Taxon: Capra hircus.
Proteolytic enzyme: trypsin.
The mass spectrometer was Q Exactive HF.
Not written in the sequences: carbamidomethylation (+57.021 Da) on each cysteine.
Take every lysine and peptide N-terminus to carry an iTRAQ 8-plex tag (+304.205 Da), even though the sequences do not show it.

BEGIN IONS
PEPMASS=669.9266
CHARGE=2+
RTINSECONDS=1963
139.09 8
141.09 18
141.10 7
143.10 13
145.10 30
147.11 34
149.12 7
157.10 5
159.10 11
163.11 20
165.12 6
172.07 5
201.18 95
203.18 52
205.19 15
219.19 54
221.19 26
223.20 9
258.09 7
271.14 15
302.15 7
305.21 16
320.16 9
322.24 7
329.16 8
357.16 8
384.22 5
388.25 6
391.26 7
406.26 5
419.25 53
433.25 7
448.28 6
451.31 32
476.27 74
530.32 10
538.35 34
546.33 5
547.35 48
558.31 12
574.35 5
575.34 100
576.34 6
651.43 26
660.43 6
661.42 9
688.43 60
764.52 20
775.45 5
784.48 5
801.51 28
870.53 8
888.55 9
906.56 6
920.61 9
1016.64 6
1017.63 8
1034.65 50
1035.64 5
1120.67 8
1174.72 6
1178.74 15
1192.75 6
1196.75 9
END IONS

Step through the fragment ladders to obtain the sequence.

The 2+ precursor at m/z 669.9266 corresponds to a neutral mass of 1337.839 Da.

y ladder as read from the C-terminus, with water plus a proton (19.018) as the base:
y1 451.31: +432.29 = K(+304.21)
y2 538.35: +87.04 = S
y3 651.43: +113.08 = L/I
y4 764.52: +113.09 = L/I
y(n) 920.61: +156.09 = a gap, perhaps R, or G + V
Step from the last y ion to MH+: 418.24 = N with the terminal +304.21

From a start of one proton (1.007), the b ions read from the N-terminal end:
b1 419.25: +418.24 = N with the terminal +304.21
b2 476.27: +57.02 = G
b3 575.34: +99.07 = V
b4 688.43: +113.09 = L/I
b5 801.51: +113.08 = L/I
b6 888.55: +87.04 = S
End of the b ladder to MH+ - H2O: 432.29 = K(+304.21)

For the matched peptide, NGVILSK, the calculated mass is 1337.849 Da. Caveat: nothing in these steps tells L from I.

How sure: firm, 99%
Peaks accounted for:
m/z 451.31: y1
m/z 538.35: y2
m/z 651.43: y3
m/z 764.52: y4
m/z 920.61: y6
m/z 419.25: b1
m/z 476.27: b2
m/z 575.34: b3
m/z 688.43: b4
m/z 801.51: b5
m/z 888.55: b6
m/z 558.31: b3-NH3
m/z 784.48: b5-NH3
m/z 870.53: b6-H2O
m/z 391.26: a1
m/z 448.28: a2
m/z 547.35: a3
m/z 660.43: a4
m/z 661.42: p-NH3²⁺
m/z 157.10: internal GV
m/z 305.21: tag ion